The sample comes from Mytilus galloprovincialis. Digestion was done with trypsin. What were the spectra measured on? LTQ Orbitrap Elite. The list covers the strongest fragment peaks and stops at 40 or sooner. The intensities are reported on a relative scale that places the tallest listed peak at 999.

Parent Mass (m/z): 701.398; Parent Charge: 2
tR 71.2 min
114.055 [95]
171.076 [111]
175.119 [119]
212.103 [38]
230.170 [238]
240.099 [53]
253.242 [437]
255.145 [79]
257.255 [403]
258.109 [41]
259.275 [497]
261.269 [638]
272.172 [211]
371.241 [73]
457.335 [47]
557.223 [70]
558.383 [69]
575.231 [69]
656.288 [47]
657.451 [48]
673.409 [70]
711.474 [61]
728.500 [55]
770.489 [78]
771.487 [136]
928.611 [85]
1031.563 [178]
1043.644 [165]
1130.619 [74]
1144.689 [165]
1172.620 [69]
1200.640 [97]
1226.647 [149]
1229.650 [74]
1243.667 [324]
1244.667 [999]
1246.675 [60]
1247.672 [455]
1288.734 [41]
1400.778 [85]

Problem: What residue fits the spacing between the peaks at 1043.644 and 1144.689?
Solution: Delta = 101.045; match: threonine (T) (residue mass 101.048).

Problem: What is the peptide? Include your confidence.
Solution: (+42.01)-AGSTDTVK(+229.16)VPR - near certain

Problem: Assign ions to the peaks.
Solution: 230.170 is whole tag | 272.172 is y2 | 1031.563 is b8 | 1043.644 is y7 | 1144.689 is y8 | 175.119 is y1 | 171.076 is b2 | 114.055 is b1 | 928.611 is y6 | 255.145 is y2-NH3 | 1130.619 is b9 | 371.241 is y3 | 673.409 is int. DTVK(+229.16) | 557.223 is b6-H2O | 558.383 is int. TVK(+229.16) | 575.231 is b6 | 711.474 is y4-NH3 | 728.500 is y4 | 240.099 is b3-H2O | 657.451 is int. TVK(+229.16)V | 656.288 is b7-H2O | 258.109 is b3 | 1288.734 is y10

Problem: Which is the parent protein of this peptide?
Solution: Ubiquitin-conjugating enzyme E2 variant (MGAL_10B016282, A0A8B6BF35), residues 2 to 12.